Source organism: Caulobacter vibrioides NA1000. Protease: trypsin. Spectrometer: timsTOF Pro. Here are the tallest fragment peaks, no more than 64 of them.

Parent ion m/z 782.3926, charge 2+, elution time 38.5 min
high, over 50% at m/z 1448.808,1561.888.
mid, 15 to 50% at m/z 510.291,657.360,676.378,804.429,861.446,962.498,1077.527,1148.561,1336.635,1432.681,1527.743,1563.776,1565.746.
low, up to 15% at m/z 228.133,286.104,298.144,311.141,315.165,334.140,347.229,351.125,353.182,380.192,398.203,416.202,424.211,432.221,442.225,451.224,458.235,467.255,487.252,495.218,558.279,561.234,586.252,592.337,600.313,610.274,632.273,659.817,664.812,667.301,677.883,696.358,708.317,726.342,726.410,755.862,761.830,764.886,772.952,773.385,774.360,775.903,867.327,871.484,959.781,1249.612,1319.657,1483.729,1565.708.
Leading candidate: LNSTADTGFFYVTK
Match confidence: almost certain, 99%
Modifications: none | Chemical formula: C72H106N16O23 | Calculated mass: 1562.7617 Da | Precursor mass error: +5.7 ppm | Share of listed intensity explained: 45% | Bond coverage: 10 of 13 | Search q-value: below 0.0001 | Protein match: Large ribosomal subunit protein bL33 (rpmG, B8GZL9) | Position in protein: 11-24 | Protein's organism: Caulobacter vibrioides | Residues whose order the peaks leave open: L1-N2, V12-K14
Annotation: 347.229 -> y3, 510.291 -> y4, 657.360 -> y5, 804.429 -> y6, 861.446 -> y7, 962.498 -> y8, 1077.527 -> y9, 1148.561 -> y10, 1249.612 -> y11, 1336.635 -> y12, 228.133 -> b2, 315.165 -> b3, 487.252 -> b5, 659.817 -> y12-H2O++, 1432.681 -> y13-H2O, 298.144 -> b3-NH3, 398.203 -> b4-H2O, 773.385 -> prec-H2O++, 1563.776 -> prec, 311.141 -> internal FY